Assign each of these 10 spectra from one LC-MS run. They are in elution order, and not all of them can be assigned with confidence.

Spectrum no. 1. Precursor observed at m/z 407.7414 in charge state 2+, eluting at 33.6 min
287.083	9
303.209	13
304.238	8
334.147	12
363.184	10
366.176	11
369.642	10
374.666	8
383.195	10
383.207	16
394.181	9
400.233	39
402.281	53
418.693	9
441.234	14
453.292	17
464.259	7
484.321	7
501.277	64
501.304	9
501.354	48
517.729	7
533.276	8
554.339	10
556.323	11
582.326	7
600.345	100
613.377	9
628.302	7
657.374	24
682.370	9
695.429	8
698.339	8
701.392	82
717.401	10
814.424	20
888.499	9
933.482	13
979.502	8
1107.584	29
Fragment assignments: [(400.233, "y3 +PQR"), (501.277, "y4 +T"), (600.345, "y5 +V"), (701.392, "y6 +T"), (383.207, "y3-NH3"), (582.326, "y5-H2O")]
Candidates: {"ITVTPQR": "good"}
Bonds covered: 4 of 6
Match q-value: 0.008
Species: Schizosaccharomyces pombe

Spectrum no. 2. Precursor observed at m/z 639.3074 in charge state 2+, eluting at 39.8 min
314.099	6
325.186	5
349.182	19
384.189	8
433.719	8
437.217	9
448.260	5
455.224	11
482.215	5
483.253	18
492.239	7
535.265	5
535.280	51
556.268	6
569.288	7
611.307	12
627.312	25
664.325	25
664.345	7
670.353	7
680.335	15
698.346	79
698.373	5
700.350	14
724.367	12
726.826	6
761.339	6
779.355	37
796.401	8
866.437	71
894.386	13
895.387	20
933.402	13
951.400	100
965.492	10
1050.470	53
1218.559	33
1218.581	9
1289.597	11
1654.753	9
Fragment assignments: no ion series assigned
Candidates: unidentified

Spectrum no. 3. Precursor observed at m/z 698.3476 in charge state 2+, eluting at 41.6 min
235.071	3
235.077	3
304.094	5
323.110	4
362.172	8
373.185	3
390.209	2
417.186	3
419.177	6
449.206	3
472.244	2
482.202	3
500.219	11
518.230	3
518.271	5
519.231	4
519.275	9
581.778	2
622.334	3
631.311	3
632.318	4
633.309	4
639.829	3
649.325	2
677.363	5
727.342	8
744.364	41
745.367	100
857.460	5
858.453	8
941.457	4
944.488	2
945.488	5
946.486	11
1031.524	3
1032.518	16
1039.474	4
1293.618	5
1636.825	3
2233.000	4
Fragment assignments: no ion series assigned
Candidates: unknown
Several fragments fit a peptide of similar m/z: TLM(ox)SSIPEQSGAR (2+, m/z 696.84): b3 362.172, y4 390.209, b4 449.206, y5 518.271, b6 649.325, y7 744.364

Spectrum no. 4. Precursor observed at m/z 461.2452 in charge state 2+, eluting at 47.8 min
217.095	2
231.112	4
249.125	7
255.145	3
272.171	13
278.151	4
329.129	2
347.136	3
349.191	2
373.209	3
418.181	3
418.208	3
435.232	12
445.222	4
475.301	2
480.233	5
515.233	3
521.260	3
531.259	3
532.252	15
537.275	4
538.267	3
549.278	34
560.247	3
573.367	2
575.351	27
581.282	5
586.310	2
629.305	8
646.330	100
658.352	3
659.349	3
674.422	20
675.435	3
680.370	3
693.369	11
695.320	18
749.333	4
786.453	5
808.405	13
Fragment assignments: [(278.151, "y2 +MK"), (349.191, "y3 +A"), (480.233, "y4 +M"), (581.282, "y5 +T"), (695.320, "y6 +N"), (808.405, "y7 +L")]
Candidates: {"ILNTMAMK": "good"}
Bonds covered: 6 of 7
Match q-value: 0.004
Species: Schizosaccharomyces pombe

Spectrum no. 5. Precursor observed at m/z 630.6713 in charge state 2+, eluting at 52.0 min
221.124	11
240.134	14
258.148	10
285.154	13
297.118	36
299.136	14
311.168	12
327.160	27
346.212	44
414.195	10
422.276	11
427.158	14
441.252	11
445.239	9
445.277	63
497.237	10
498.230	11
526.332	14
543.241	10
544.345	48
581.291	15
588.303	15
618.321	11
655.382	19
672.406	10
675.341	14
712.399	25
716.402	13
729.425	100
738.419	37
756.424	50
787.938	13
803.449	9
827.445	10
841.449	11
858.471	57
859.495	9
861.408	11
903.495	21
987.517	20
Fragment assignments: no ion series assigned
Candidates: none found

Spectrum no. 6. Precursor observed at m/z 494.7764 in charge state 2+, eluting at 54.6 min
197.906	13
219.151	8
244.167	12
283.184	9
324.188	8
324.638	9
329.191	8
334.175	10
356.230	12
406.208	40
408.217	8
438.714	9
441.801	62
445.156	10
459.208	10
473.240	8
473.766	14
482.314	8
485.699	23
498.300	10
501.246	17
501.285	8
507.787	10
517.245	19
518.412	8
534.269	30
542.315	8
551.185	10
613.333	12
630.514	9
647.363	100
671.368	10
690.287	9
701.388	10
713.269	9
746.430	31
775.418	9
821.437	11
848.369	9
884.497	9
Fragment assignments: [(406.208, "y3 +C(cam)VK"), (534.269, "y4 +Q"), (647.363, "y5 +L"), (746.430, "y6 +V"), (517.245, "y4-NH3"), (324.188, "b3-H2O"), (501.246, "int. VLQC(cam)")]
Candidates: {"ELVLQC(cam)VK": "good"}
Bonds covered: 4 of 7
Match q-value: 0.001
Species: Schizosaccharomyces pombe

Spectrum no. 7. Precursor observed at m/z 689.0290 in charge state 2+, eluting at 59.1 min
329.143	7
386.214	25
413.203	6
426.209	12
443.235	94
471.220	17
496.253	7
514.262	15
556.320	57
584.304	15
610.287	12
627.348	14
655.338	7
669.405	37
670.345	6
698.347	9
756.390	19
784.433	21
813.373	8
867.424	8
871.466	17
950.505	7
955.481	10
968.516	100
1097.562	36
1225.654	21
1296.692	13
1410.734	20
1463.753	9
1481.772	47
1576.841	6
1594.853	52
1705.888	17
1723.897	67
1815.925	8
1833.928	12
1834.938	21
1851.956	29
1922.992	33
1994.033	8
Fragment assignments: no ion series assigned
Candidates: no peptide assigned

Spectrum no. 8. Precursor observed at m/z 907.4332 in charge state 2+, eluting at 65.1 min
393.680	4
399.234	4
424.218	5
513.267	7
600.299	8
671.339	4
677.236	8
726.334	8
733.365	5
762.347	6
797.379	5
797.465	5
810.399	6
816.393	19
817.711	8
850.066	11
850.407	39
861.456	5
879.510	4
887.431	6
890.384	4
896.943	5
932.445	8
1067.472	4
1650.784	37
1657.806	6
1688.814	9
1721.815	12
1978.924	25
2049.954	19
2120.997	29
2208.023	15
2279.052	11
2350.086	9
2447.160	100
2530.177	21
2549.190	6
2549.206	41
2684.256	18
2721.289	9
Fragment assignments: no ion series assigned
Candidates: no reliable match

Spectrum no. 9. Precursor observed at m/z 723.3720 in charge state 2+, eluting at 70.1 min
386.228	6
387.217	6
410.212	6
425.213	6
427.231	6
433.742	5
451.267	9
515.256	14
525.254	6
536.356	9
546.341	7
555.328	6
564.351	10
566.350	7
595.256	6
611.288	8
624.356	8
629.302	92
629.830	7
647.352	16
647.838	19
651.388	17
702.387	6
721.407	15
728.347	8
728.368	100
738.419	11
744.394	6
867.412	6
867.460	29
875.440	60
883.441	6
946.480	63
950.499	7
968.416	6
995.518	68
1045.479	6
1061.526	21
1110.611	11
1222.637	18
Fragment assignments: no ion series assigned
Candidates: not identified
Several fragments fit a peptide of similar m/z: LIHSLSSEQLNAFVNENPR (3+, m/z 723.37): b4 451.267, y4 515.256, b5 564.351, y5 629.302, y6 728.368, b7 738.419, b8 867.460, y7 875.440, y8 946.480, b9 995.518, b11 1222.637

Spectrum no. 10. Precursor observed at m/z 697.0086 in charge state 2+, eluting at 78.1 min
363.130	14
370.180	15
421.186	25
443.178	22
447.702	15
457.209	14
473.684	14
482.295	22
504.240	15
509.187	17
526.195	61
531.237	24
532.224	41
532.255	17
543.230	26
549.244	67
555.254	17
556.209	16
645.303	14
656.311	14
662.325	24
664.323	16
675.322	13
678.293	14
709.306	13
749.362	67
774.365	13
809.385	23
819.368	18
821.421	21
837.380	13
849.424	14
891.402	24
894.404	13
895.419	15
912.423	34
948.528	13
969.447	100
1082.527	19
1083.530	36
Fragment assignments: no ion series assigned
Candidates: unknown

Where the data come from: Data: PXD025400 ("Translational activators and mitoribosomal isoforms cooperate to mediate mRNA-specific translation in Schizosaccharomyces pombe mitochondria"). organism=Schizosaccharomyces pombe 927. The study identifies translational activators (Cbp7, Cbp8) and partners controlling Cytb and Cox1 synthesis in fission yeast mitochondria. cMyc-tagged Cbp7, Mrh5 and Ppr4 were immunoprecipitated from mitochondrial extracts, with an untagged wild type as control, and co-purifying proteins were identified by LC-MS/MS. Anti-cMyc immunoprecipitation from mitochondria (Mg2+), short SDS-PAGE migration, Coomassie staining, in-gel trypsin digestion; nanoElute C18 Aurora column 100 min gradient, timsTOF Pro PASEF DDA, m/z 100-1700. Conditions of this sample: material: mitochondria; extract: anti-cMyc immunoprecipitate. Peptides were produced with trypsin as the protease. Acquisition instrument: timsTOF Pro.